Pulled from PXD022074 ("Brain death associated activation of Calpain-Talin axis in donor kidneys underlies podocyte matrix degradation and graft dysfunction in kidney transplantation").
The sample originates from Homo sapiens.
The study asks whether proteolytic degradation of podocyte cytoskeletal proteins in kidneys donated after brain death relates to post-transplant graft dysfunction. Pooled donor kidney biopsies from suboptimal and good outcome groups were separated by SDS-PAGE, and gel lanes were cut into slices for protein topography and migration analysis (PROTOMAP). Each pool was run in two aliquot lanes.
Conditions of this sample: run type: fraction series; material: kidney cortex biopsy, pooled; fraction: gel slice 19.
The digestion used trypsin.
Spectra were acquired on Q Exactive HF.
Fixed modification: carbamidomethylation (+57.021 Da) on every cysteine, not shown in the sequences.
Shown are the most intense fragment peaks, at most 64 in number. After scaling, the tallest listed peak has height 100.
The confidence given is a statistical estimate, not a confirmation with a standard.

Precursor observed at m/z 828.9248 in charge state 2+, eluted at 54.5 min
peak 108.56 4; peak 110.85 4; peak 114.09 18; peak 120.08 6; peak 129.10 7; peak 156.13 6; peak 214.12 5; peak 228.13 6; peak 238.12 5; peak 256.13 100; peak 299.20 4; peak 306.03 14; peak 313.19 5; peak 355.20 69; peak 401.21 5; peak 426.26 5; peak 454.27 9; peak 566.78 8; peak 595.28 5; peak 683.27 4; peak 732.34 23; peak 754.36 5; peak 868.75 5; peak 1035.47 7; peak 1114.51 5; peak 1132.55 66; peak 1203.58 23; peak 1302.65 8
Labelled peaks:
595.28 y5
732.34 y6
1132.55 y10
566.78 y10(2+)
1203.58 y11
1302.65 y12
256.13 b2
355.20 b3
454.27 b4
129.10 y1-H2O
238.12 b2-H2O
114.09 a1
228.13 a2
214.12 internal-NV
313.19 internal-NVV
120.08 Imm-F
Sequences that fit:
- (+42.01)-VNVVAPGFVHTDMTK: 0.80